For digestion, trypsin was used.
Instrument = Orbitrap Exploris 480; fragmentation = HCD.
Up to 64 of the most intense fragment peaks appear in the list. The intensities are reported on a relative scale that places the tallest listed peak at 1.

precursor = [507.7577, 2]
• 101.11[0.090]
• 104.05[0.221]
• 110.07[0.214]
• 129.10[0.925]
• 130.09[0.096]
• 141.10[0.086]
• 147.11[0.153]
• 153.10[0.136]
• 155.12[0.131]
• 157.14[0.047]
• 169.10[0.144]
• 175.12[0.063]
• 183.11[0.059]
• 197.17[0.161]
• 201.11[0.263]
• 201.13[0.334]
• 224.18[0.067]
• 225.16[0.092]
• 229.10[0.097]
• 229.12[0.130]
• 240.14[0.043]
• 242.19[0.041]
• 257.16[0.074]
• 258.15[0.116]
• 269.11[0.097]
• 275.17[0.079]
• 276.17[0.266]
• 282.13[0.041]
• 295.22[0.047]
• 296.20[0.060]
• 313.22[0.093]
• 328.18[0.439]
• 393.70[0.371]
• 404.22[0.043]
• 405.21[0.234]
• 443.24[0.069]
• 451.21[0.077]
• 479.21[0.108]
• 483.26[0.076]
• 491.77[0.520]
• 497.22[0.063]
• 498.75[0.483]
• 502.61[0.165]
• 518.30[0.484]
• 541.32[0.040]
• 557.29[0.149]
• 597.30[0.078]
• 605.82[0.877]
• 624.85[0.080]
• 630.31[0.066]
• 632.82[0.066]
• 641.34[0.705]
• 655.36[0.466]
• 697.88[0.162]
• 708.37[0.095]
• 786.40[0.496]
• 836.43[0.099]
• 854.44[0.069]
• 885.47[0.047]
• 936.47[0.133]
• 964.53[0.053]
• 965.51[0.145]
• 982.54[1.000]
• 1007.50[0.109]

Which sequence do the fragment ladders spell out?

The precursor appears at m/z 507.7577 with charge 2+; its neutral mass is 1013.501 Da.

y ions: C-terminus first, starting mass water plus a proton (19.018):
y1 175.12: +156.10 = R
y2 276.17: +101.05 = T
y3 405.21: +129.04 = E
y4 518.30: +113.09 = L/I
y5 655.36: +137.06 = H
y6 786.40: +131.04 = M
y7 885.47: +99.07 = V
Remainder from the last y ion to MH+: 129.04 = E

From the N-terminus, the b series, with one proton (1.007) as its origin:
b2 229.12: +228.11 = possibly D + L/I, or E + V, or M + P (order not shown)
b4 497.22: +268.10 = possibly H + M (order not shown)

Calculated mass 1013.496 Da; matched peptide EVMHIETR. The masses do not tell L from I, so that choice is not read from the ladders.

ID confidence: 0.99
Identified fragments: 786.40 y6; 518.30 y4; 498.75 p-H2O²⁺; 655.36 y5; 328.18 y5²⁺; 393.70 y6²⁺; 201.13 a2; 276.17 y2; 405.21 y3; 104.05 Imm-M; 110.07 Imm-H; 229.12 b2; 479.21 b4-H2O; 443.24 y7²⁺; 497.22 b4; 175.12 y1; 885.47 y7